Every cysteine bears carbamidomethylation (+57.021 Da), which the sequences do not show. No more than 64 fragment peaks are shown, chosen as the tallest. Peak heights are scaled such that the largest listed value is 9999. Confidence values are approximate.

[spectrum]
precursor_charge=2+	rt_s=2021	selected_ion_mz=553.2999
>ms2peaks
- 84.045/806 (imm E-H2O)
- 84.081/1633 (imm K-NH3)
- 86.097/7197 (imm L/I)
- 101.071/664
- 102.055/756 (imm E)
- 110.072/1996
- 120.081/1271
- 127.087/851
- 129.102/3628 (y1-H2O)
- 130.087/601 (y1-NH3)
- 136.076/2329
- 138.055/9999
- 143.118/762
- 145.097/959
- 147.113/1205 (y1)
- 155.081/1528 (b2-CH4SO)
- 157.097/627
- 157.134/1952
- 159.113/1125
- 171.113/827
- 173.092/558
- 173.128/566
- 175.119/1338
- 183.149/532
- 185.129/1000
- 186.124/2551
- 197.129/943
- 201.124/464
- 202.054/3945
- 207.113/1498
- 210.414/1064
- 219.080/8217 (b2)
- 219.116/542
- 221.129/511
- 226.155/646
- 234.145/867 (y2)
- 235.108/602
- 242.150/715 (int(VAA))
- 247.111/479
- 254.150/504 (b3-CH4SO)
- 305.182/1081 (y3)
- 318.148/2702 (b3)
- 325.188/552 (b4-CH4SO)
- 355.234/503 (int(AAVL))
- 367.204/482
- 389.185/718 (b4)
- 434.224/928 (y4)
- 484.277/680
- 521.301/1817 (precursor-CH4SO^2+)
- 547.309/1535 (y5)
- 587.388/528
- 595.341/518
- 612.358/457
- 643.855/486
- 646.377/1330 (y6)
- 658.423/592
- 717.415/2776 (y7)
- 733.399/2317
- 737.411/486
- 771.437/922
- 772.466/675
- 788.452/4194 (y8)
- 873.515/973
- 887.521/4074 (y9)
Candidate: AM(+15.99)VAAVLEASK
Posterior probability: 0.99
Elemental formula: C47H84N12O16S | Theoretical neutral mass: 1104.5849 Da | Mass error: +0.3 ppm | Explained intensity: 50% | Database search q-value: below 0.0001 | Protein: ABC-type transporter, periplasmic component: NitT family (H16_A0359, Q0KER1) | Organism: Cupriavidus necator

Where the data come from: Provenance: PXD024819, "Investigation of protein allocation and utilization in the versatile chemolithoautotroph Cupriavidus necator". Biological source: Cupriavidus necator H16. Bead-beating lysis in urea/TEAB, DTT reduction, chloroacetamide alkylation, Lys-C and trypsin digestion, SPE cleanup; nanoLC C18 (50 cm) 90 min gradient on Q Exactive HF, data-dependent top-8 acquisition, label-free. Proteolytic enzyme: trypsin. Mass spectrometer Q Exactive HF, fragmentation HCD.